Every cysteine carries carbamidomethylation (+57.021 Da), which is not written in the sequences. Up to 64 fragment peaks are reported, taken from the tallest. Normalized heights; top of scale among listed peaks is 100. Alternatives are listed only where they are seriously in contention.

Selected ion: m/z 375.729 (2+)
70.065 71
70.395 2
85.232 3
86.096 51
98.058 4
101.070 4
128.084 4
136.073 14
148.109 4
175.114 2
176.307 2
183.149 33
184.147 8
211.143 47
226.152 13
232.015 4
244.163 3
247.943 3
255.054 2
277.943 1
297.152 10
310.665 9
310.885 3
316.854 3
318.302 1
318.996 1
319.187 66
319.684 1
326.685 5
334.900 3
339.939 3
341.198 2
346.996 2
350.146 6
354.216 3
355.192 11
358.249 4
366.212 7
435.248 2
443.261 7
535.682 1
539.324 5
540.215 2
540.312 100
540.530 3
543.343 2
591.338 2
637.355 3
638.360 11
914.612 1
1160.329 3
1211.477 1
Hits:
#1 LPPAQPK (likely, 80%)
#2 something else (long shot, 20%)
Fragment matches:
70.065  P immonium
86.096  L/I immonium
101.070  Q immonium
183.149  a2
211.143  b2
226.152  y2-H2O
244.163  y2
297.152  int. PAQ
319.187  y6++
355.192  y3-NH3
443.261  y4
540.312  y5
637.355  y6

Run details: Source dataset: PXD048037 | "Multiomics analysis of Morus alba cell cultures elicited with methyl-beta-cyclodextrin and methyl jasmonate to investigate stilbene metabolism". The sample was obtained from Morus alba. Sample conditions: material: suspension culture cells; extract: total protein, phenol extraction, tryptic digest. The proteins were cleaved with trypsin. Spectra were acquired by CID fragmentation; the instrument was 6550 iFunnel Q-TOF LC/MS.